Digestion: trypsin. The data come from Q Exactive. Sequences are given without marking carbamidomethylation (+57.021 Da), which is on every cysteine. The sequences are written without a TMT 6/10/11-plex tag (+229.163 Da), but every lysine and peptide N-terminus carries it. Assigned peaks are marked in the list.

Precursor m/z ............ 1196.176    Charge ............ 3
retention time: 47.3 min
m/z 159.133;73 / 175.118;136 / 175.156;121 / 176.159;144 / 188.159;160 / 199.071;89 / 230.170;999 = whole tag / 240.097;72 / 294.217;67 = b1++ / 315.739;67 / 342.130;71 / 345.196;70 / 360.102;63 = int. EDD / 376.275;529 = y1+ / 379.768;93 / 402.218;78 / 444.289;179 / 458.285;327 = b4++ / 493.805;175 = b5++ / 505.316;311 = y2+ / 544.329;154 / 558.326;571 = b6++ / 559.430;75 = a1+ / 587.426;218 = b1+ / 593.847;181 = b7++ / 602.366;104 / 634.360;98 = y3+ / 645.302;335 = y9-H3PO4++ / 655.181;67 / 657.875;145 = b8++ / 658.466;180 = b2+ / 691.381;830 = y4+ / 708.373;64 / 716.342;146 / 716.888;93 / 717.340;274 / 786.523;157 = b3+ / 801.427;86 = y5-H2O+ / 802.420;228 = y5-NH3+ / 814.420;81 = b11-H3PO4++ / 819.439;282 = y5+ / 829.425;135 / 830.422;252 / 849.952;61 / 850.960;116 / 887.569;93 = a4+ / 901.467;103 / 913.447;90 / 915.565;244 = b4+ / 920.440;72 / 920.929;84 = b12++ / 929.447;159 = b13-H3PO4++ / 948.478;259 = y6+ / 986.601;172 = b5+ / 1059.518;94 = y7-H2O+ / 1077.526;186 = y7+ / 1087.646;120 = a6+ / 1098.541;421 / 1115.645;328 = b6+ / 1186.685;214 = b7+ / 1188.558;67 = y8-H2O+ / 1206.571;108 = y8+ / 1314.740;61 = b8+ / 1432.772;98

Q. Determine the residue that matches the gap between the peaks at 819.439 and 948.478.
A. The observed gap, 129.039, agrees with the residue mass of glutamate (E), 129.043.

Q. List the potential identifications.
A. KAQEAEAQS[+79.9663]EDDDEDT[+79.9663]EEEQGEEK
Est. probability: 99%

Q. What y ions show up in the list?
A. y1, y2, y3, y4, y5, y6, y7 and y8.

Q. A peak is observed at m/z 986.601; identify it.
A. Peak at m/z 986.601, assigned b5+: the first 5 residues (KAQEA), charge 1+.

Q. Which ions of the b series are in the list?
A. b1, b2, b3, b4, b5, b6, b7, b8 and b12.

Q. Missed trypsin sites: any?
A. It contains 1, located after K1.